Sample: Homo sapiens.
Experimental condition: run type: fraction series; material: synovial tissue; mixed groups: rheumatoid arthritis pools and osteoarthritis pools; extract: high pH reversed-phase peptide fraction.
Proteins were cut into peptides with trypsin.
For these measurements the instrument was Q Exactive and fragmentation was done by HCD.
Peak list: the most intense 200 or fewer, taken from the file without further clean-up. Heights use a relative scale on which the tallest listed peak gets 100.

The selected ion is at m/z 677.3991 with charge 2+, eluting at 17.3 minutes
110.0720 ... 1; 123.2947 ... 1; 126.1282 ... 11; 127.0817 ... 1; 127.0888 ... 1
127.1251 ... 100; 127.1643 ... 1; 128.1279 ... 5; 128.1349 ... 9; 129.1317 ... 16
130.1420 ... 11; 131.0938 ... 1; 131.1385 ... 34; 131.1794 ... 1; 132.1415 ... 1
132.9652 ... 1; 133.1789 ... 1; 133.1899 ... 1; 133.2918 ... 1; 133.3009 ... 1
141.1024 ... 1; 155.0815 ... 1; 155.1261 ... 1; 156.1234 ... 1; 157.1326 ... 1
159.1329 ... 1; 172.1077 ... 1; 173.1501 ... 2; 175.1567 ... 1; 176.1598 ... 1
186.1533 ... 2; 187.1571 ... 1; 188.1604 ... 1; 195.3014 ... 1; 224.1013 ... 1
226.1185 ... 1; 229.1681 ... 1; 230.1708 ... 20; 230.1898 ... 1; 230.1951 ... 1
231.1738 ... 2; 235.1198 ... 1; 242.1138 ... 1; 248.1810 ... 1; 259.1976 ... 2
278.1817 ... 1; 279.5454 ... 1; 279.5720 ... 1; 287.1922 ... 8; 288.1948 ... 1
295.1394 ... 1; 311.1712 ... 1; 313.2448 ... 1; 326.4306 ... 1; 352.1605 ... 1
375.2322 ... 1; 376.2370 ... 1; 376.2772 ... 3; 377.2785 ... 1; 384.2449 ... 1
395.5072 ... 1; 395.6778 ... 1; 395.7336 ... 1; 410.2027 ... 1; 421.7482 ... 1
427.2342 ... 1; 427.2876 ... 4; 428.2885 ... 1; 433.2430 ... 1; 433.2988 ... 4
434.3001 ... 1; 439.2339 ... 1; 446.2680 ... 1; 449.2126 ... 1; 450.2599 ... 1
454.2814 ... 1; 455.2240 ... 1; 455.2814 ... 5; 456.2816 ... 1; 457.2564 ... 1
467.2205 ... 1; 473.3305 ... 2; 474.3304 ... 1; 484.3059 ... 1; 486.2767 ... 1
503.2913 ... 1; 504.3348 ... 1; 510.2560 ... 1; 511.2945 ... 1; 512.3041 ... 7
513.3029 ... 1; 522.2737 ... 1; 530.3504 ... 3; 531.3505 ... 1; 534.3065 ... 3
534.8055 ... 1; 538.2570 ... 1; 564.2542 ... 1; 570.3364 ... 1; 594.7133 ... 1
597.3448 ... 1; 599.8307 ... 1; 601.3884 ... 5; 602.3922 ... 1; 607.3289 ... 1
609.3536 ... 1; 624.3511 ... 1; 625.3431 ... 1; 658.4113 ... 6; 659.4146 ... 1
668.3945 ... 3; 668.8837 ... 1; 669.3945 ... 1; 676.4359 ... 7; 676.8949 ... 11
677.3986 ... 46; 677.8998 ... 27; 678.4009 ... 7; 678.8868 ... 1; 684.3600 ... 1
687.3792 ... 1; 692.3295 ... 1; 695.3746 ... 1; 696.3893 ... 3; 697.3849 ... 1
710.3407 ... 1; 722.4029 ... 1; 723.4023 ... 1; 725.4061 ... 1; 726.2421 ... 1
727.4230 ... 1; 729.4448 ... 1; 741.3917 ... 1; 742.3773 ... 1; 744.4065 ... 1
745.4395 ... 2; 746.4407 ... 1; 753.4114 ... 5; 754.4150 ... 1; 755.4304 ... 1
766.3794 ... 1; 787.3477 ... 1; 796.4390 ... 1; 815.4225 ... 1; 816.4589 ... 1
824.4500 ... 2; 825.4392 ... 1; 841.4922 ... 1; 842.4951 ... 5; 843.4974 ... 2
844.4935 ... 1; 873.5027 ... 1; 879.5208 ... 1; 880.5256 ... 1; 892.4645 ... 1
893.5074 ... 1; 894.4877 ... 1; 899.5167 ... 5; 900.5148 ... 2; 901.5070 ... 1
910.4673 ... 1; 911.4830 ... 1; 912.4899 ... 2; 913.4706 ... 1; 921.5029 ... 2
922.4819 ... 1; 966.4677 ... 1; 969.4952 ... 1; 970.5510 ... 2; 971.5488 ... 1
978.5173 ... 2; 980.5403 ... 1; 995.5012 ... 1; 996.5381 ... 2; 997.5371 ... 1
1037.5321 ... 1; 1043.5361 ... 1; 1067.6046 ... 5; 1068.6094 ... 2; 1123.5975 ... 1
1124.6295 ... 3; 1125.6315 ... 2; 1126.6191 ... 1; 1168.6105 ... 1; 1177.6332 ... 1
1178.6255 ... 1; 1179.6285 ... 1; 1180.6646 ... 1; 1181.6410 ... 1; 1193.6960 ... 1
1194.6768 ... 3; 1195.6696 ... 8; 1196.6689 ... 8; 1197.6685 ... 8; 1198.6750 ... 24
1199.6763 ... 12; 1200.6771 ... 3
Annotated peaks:
376.2772	y_1
433.2988	y_2
504.3348	y_3
601.3884	y_4
658.4113	y_5
745.4395	y_6
842.4951	y_7
421.7482	y_7²⁺
899.5167	y_8
450.2599	y_8²⁺
970.5510	y_9
1067.6046	y_10
534.3065	y_10²⁺
287.1922	b_1
384.2449	b_2
455.2814	b_3
512.3041	b_4
609.3536	b_5
696.3893	b_6
753.4114	b_7
921.5029	b_9
978.5173	b_10
727.4230	y_6-H2O
259.1976	a_1
427.2876	a_3
484.3059	a_4
893.5074	a_9
668.3945	precursor-H2O²⁺
668.8837	precursor-NH3²⁺
677.3986	precursor²⁺
155.0815	GP internal
224.1013	GPS-H2O internal
226.1185	PAG internal
242.1138	GPS internal
410.2027	PAGPS internal
230.1708	whole tag
126.1282	reporter
127.1251	reporter
128.1279	reporter
128.1349	reporter
129.1317	reporter
130.1420	reporter
131.1385	reporter
132.1415	reporter isotope
231.1738	whole tag isotope
288.1948	b_1 isotope
377.2785	y_1 isotope
428.2885	a_3 isotope
434.3001	y_2 isotope
456.2816	b_3 isotope
513.3029	b_4 isotope
534.8055	y_10²⁺ isotope
602.3922	y_4 isotope
659.4146	y_5 isotope
677.8998	precursor²⁺ isotope
678.4009	precursor²⁺ 2nd isotope
746.4407	y_6 isotope
754.4150	b_7 isotope
843.4974	y_7 isotope
844.4935	y_7 2nd isotope
900.5148	y_8 isotope
971.5488	y_9 isotope
1068.6094	y_10 isotope
Candidate: [TMT6plex]-GPAGPSGPAGK[TMT6plex]
Probability: 0.99
PTMs: a TMT 6/10/11-plex tag on the N-terminus and a TMT 6/10/11-plex tag on K11
Elemental formula: C54[13C]8H102N14[15N]2O17
Monoisotopic mass: 1352.7818 Da
Mass error: +1.4 ppm
Matched intensity: 72%
Bonds covered: 10 of 10
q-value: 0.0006
Protein match: Collagen alpha-2(I) chain (COL1A2, P08123)
Residues: 1054-1064
Measured neutral mass: 1352.784 Da